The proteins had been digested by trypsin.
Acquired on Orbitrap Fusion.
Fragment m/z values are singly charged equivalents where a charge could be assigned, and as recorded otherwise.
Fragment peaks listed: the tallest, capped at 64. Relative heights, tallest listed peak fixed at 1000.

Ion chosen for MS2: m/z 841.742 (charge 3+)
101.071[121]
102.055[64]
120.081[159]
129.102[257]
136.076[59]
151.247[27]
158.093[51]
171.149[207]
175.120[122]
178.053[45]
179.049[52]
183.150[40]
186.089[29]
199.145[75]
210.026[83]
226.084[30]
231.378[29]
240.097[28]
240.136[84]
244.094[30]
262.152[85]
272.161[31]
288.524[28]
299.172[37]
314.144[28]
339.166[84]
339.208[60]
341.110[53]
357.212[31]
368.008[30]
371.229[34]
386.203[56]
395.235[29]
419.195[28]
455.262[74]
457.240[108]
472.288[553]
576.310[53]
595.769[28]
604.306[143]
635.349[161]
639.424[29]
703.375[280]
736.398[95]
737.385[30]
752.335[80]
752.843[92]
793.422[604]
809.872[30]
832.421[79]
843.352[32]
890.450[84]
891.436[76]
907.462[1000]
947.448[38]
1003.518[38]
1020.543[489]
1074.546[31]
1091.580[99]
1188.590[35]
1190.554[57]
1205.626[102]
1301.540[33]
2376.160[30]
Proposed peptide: KEGAAFVEDNEQNALNGTYPLSR
Confidence in the match: firm
Not ruled out: none
Share of listed intensity explained: 77% | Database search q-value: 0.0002 | Order taken from the database: K1-A4, N10-E11, P20-L21
Fragment annotation:
- y1, 175.120
- y2, 262.152
- y4, 472.288
- y5, 635.349
- y6, 736.398
- y7, 793.422
- y8, 907.462
- y9, 1020.543
- y10, 1091.580
- y11, 1205.626
- b4, 386.203
- b5, 457.240
- b6, 604.306
- b7, 703.375
- b8, 832.421
- b9, 947.448
- b11++, 595.769
- b14++, 752.335
- y1-NH3, 158.093
- y4-NH3, 455.262
- y8-NH3, 890.450
- y9-NH3, 1003.518
- y10-NH3, 1074.546
- y11-NH3, 1188.590
- b2-H2O, 240.136
- a6, 576.310
- internal-NA, 186.089
- internal-NE-H2O, 226.084
- internal-NE, 244.094
- internal-NAL, 299.172
- internal-QNA, 314.144
- internal-GTYP, 419.195
- immonium Q, 101.071
- immonium E, 102.055
- immonium F, 120.081
- immonium Y, 136.076
- b14++ 13C, 752.843